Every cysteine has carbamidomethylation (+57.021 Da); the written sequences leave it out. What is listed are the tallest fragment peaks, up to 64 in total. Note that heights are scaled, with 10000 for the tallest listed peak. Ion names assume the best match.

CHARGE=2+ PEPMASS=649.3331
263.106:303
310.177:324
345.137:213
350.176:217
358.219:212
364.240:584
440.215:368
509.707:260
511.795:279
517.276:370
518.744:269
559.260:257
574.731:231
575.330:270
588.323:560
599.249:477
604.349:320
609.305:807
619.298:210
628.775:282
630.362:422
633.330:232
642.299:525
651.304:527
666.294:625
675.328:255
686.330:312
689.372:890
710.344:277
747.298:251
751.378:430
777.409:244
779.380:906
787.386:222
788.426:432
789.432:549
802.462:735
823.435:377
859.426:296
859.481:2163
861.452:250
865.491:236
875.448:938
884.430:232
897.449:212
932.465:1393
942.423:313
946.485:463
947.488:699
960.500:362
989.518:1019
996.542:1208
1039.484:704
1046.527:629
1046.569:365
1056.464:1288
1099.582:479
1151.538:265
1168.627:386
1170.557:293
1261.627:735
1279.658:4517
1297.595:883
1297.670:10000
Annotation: 588.32 y4 | 689.37 y5 | 802.46 y6 | 859.48 y7 | 996.54 y8 | 1168.63 y10 | 609.31 b6 | 710.34 b7 | 823.44 b8 | 960.50 b9 | 1297.67 precursor
Proposed peptides: {"ETAHGLTLHYR": "99%"}
Chemical formula: C57H88N18O17
Monoisotopic mass: 1296.6575 Da
Precursor mass error: -4.5 ppm
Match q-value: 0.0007

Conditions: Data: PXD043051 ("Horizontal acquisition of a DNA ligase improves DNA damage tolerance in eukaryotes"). The sample is from Adineta vaga. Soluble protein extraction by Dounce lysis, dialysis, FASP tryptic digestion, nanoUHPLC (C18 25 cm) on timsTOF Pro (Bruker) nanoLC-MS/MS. Sample conditions: material: whole animal soluble protein extract. Proteins were proteolysed with trypsin. The experiment used timsTOF Pro as its mass spectrometer.